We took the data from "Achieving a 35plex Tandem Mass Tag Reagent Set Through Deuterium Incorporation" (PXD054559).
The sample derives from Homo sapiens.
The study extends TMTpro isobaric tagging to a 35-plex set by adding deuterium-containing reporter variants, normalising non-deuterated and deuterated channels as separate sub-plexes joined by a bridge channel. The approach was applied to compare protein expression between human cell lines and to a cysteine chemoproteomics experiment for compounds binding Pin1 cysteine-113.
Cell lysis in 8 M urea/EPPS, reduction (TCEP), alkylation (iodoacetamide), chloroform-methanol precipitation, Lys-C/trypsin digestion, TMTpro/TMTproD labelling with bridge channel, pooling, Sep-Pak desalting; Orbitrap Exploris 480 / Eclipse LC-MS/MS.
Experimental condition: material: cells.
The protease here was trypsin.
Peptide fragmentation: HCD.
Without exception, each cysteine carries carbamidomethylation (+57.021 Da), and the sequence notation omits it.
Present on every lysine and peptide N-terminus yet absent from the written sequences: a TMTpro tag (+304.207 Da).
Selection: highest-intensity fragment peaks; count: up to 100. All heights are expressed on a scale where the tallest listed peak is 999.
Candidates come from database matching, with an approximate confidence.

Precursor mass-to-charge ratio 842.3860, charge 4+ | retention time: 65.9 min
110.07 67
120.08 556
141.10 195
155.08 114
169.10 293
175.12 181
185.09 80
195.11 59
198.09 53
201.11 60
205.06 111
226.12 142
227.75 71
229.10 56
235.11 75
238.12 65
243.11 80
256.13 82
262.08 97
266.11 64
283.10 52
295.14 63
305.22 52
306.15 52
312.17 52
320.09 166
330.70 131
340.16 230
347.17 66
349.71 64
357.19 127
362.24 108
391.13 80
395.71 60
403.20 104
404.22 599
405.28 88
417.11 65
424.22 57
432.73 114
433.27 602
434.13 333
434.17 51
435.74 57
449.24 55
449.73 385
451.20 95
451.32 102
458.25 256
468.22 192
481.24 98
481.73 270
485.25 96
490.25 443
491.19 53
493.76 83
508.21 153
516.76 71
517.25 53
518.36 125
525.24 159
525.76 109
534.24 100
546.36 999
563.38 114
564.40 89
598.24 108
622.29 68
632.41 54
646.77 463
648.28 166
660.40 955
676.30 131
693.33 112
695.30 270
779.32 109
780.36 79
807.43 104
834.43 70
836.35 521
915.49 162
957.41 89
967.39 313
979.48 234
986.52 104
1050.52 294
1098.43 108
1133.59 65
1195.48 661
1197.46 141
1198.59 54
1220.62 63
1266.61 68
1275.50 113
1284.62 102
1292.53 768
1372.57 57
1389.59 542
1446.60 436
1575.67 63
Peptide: GAINM(ox)GDAFSPAPAGNQGPPPMMGMNMNNR selected as M+1
Assignment confidence: 85%
Lower-ranked matches: GAINM(ox)GDAFSPAPAGN(deam)QGPPPMMGMNMNNR - 10%
PTMs: oxidation on M5
Chemical formula: C133[13C]7H222N40[15N]2O44S5
Protein: Paraspeckle component 1 (PSPC1, Q8WXF1)
Protein's organism: Homo sapiens
Precursor neutral mass: 3365.515 Da (M+1 peak)
Peak assignments (top candidate): Imm-F at 120.08, int(PA-CO) at 141.10, int(GP) at 155.08, int(PA) at 169.10, y1 at 175.12, int(SP) at 185.09, int(PP) at 195.11, int(PM-CO) at 201.11, int(M(ox)G) at 205.06, int(PAG) at 226.12, int(PM) at 229.10, int(FS) at 235.11, int(SPA-H2O) at 238.12, int(NQ) at 243.11, int(SPA) at 256.13, int(NM(ox)) at 262.08, whole tag at 305.22, int(AFS) at 306.15, int(M(ox)GD) at 320.09, int(PAGN) at 340.16, b1 at 362.24, int(M(ox)GDA) at 391.13, y3 at 403.20, a2 at 405.28, b2 at 433.27, int(NM(ox)GD) at 434.13, int(PAGNQ) at 468.22, a3 at 518.36, int(PAGNQG) at 525.24, y4 at 534.24, b3 at 546.36, y10(2+) at 598.24, a4 at 632.41, y11(2+) at 646.77, y5 at 648.28, b4 at 660.40, y12(2+) at 695.30, y6 at 779.32, b5 at 807.43, y7 at 836.35, b7-CH4SO at 915.49, y18(2+) at 957.41, y8 at 967.39, b7 at 979.48, b8-CH4SO at 986.52, b8 at 1050.52, y9 at 1098.43, b9-CH4SO at 1133.59, y10 at 1195.48, b10-CH4SO at 1220.62, b10-H2O at 1266.61, y11-NH3 at 1275.50, b10 at 1284.62, y11 at 1292.53, y12-NH3 at 1372.57, y12 at 1389.59, y13 at 1446.60